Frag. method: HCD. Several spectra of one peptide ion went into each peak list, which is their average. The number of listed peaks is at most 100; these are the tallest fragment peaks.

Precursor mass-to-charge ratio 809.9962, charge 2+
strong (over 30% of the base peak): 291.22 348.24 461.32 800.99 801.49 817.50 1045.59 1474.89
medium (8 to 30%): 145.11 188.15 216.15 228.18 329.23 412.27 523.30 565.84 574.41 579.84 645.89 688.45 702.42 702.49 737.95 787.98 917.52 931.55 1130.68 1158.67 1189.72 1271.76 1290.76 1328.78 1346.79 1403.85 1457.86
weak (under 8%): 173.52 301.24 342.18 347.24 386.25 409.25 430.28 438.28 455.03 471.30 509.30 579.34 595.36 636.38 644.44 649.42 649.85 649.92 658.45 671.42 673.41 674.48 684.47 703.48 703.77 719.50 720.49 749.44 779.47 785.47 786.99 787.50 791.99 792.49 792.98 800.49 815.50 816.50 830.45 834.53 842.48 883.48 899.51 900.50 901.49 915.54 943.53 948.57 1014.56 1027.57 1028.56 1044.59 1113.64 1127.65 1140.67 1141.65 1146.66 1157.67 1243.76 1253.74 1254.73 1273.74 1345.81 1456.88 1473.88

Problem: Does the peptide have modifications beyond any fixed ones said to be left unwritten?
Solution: Yes. What should be reported: an iTRAQ 4-plex tag on the N-terminus, an iTRAQ 4-plex tag on K4 and an iTRAQ 4-plex tag on K11.

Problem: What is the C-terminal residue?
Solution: The residue is lysine (K).

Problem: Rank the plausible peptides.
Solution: [+144.1021]-ALTK[+144.1021]DNNLLGK[+144.1021]
ID confidence: 99%

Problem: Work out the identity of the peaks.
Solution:
| m/z | ion |
|---|---|
| 348.24 | y2 |
| 801.49 | prec-NH3++ |
| 817.50 | b5 |
| 461.32 | y3 |
| 291.22 | y1 |
| 800.99 | prec-H2O++ |
| 1045.59 | b7 |
| 523.30 | b7++ |
| 1158.67 | b8 |
| 145.11 | whole tag |
| 1271.76 | b9 |
| 579.84 | b8++ |
| 917.52 | y7 |
| 645.89 | y9++ |
| 216.15 | b1 |
| 1290.76 | y9 |
| 574.41 | y4 |
| 1189.72 | y8 |
| 688.45 | y5 |
| 188.15 | a1 |
| 329.23 | b2 |
| 1403.85 | y10 |
| 412.27 | b3-H2O |
| 931.55 | b6 |
| 1130.68 | a8 |
| 1328.78 | b10 |
| 595.36 | y8++ |
| 430.28 | b3 |
| 785.47 | y6-NH3 |
| 684.47 | b4-H2O |
| 636.38 | b9++ |
| 1243.76 | a9 |
| 900.50 | y7-NH3 |
| 301.24 | a2 |
| 899.51 | y7-H2O |
| 1273.74 | y9-NH3 |
| 1028.56 | b7-NH3 |
| 409.25 | b5++ |
| 342.18 | int NNL |
| 1141.65 | b8-NH3 |
| 1254.73 | b9-NH3 |
| 1253.74 | b9-H2O |
| 671.42 | y5-NH3 |
| 1140.67 | b8-H2O |
| 1027.57 | b7-H2O |